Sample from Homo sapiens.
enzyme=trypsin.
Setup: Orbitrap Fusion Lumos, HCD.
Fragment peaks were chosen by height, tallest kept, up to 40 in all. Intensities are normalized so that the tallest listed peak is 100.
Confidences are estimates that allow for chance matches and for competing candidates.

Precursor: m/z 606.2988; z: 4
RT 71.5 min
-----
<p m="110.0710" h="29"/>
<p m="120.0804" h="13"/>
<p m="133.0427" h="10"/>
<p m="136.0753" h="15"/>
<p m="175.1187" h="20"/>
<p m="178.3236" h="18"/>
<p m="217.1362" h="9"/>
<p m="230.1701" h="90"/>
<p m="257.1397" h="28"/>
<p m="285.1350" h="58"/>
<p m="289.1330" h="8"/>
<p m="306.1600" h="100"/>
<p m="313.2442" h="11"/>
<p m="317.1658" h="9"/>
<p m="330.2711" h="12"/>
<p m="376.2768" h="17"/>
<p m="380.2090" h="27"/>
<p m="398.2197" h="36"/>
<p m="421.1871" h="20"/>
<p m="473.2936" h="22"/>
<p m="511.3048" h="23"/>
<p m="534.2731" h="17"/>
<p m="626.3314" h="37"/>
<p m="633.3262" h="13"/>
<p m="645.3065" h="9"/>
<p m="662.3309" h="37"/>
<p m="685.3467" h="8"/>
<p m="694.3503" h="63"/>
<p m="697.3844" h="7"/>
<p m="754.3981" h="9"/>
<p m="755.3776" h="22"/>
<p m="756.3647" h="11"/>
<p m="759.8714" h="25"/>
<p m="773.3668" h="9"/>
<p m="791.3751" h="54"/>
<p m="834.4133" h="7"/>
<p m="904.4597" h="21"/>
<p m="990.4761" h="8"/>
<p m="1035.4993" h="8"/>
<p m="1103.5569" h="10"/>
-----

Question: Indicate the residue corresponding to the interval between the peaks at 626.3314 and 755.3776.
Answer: The gap amounts to 129.0462; the matching residue is glutamate (E) at residue mass 129.0426.

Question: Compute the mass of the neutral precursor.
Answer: Applying (m/z − 1.00728) × 4 yields 2421.166 Da.

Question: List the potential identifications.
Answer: HFILDEC(+57.02)DK(+229.16)MLEQLDMR (prob. 99%)

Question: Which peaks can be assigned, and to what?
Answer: y1 +R at 175.1187 | y2 +M at 306.1600 | y3 +D at 421.1871 | y4 +L at 534.2731 | y5 +Q at 662.3309 | y6 +E at 791.3751 | y7 +L at 904.4597 | y8 +M at 1035.4993 | y10 2+ +DK(+229.16) at 754.3981 | y11 2+ +C(+57.02) at 834.4133 | b2 +HF at 285.1350 | b3 +I at 398.2197 | b4 +L at 511.3048 | b5 +D at 626.3314 | b6 +E at 755.3776 | b9 2+ +C(+57.02)DK(+229.16) at 694.3503 | b10 2+ +M at 759.8714 | y2-NH3 at 289.1330 | y5-NH3 at 645.3065 | y6-H2O at 773.3668 | b3-H2O at 380.2090 | b9-H2O 2+ at 685.3467 | a2 at 257.1397 | internal DK(+229.16) at 473.2936 | internal C(+57.02)DK(+229.16) at 633.3262 | H immonium at 110.0710 | F immonium at 120.0804 | C(cam) immonium at 133.0427 | whole tag at 230.1701

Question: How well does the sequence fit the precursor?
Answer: The calculated value is m/z 606.2996, and the resulting error is -1.3 ppm.

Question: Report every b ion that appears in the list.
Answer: b2, b3, b4, b5, b6, b9 and b10.

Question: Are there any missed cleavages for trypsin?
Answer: 1 in total, after K9.